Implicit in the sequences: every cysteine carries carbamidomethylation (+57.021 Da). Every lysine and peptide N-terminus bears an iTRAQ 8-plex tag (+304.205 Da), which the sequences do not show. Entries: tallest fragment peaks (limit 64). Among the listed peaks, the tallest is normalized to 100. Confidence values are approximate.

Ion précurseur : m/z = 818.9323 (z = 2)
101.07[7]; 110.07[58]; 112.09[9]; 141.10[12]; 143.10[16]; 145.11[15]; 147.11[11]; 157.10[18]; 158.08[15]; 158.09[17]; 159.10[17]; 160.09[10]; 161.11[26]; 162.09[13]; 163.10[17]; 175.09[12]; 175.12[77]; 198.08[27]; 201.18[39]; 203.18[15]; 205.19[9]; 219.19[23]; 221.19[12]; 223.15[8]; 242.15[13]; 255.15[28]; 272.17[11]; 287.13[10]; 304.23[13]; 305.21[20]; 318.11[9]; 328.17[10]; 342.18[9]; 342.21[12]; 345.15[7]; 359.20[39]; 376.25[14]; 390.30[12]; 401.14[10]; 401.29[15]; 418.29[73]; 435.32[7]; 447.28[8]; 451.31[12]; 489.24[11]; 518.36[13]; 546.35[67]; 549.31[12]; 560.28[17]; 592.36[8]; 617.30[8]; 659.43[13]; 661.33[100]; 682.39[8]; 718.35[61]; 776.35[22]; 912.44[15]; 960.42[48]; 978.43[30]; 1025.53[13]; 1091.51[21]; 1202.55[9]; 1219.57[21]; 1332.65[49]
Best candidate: LQIW[Oxidation]DTAGQER
Confidence in the match: 85%
Elemental formula: C64[13C]7H113N20[15N]O23
Backbone bonds with an ion: 8 of 10
Measured neutral mass: 1635.850 Da
Order not shown by the fragments: G8-E10
Ion assignments: immonium Q = 101.07, immonium R-NH3 = 112.09, y1-NH3 = 158.09, y1 = 175.12, internal QI = 242.15, y2-NH3 = 287.13, internal W[Oxidation]D = 318.11, a1 = 390.30, b1 = 418.29, y4 = 489.24, a2 = 518.36, b2 = 546.35, y5 = 560.28, b3 = 659.43, y6 = 661.33, y7 = 776.35, y8-H2O = 960.42, y8 = 978.43, y9 = 1091.51, y10-NH3 = 1202.55, y10 = 1219.57

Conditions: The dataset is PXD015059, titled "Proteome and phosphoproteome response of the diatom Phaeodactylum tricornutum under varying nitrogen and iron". The sample analysed here came from Phaeodactylum tricornutum. Sample conditions: material: cells. Peptides were produced with trypsin as the protease. The mass spectrometer used for acquisition was LTQ Orbitrap Velos.